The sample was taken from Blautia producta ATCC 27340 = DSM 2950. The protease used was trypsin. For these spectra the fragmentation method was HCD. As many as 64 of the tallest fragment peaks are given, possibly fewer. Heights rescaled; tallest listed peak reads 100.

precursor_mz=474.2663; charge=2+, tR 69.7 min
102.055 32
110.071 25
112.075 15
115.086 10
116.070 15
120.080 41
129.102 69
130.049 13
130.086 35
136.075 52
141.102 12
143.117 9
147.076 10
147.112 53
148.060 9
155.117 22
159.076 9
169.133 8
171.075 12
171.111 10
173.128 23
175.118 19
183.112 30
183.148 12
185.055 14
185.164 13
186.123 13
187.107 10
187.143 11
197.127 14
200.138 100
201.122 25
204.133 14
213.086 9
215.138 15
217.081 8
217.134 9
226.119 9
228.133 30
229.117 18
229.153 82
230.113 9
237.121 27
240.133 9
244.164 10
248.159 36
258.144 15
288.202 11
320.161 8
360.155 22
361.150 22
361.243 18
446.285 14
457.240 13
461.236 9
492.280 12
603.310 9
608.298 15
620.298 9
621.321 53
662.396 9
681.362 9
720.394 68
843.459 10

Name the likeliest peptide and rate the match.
{"NLVEMITK": 0.99}

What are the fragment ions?
imm(E): 102.055
y1-H2O: 129.102
y1-NH3: 130.086
y1: 147.112
a2: 200.138
b2: 228.133
y2: 248.159
internal VEM: 360.155
y3: 361.243
y4: 492.280
y5-H2O: 603.310
y5: 621.321
y6: 720.394

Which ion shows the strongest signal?
At m/z 200.138 the ion is a2, which denotes the first 2 residues (NL), charge 1+, minus CO.

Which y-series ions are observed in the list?
y1, y2, y3, y4, y5 and y6.

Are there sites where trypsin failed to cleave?
None present.